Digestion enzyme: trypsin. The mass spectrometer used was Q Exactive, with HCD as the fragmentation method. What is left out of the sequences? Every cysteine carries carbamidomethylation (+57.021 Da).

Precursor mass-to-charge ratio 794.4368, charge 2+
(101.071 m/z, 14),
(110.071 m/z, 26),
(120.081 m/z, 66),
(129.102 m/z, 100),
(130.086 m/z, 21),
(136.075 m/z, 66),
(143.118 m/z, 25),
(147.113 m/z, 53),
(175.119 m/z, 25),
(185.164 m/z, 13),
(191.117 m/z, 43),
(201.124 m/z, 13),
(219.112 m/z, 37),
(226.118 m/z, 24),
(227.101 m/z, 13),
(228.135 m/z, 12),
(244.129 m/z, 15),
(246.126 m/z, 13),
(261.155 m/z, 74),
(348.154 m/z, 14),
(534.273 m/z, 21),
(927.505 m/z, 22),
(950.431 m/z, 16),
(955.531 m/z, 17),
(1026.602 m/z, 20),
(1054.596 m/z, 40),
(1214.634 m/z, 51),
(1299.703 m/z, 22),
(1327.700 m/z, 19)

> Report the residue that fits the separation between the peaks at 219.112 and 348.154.
Here the gap is 129.042, a match for glutamate (E) with its residue mass of 129.043.

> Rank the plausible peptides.
AFEAGLRPIVCINK, 99%

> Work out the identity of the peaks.
y1: 147.113
y2: 261.155
y4: 534.273
b2: 219.112
b3: 348.154
b9: 955.531
b10: 1054.596
b11: 1214.634
b12: 1327.700
y1-H2O: 129.102
y1-NH3: 130.086
y2-NH3: 244.129
a2: 191.117
a10: 1026.602
int. IN: 228.135
imm F: 120.081

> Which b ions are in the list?
b2, b3, b9, b10, b11 and b12.

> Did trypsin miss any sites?
No site was missed.

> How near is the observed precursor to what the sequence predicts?
Computed m/z 794.4374, giving -0.8 ppm error.